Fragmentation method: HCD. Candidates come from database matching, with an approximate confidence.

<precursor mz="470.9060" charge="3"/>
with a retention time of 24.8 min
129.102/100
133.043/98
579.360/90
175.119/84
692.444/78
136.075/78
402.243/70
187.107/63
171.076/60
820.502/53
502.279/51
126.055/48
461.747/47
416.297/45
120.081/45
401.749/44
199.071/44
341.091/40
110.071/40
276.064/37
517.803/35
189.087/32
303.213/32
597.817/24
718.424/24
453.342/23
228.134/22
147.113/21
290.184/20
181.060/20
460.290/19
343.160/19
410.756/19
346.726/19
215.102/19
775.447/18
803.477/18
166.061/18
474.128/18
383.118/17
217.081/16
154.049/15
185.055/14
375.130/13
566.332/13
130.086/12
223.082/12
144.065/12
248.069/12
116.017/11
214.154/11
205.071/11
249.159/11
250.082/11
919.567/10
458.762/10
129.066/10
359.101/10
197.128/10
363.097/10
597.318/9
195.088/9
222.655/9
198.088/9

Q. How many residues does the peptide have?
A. Number of residues: 11.

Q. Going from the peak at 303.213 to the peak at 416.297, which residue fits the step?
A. A residue mass of 113.084, that of leucine or isoleucine (L/I), matches the observed gap of 113.084.

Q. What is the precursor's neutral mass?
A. 1409.696 Da, the result of (m/z minus 1.00728) times 3.

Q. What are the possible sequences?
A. ESC(cam)DVQLYIKR (confidence 0.99)

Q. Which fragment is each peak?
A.
175.119 y1
303.213 y2
416.297 y3
579.360 y4
290.184 y4 2+
692.444 y5
346.726 y5 2+
820.502 y6
410.756 y6 2+
919.567 y7
460.290 y7 2+
517.803 y8 2+
597.817 y9 2+
217.081 b2
803.477 y6-NH3
402.243 y6-NH3 2+
199.071 b2-H2O
359.101 b3-H2O
474.128 b4-H2O
189.087 a2
187.107 internal DV-CO
215.102 internal DV
228.134 internal VQ
248.069 internal SC(cam)
276.064 internal C(cam)D
343.160 internal DVQ
363.097 internal SC(cam)D
375.130 internal C(cam)DV
133.043 Imm-C(cam)
136.075 Imm-Y

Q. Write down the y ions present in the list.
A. y1, y2, y3, y4, y5, y6, y7, y8 and y9.

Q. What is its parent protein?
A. B- and T-lymphocyte attenuator (BTLA, Q7Z6A9), residues 32 to 42.

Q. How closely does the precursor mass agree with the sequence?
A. The calculated value is m/z 470.9064, and the resulting error is -0.8 ppm.

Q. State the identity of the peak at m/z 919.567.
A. m/z: 919.567 | Ion: y7 | Description: the last 7 residues (VQLYIKR), charge 1+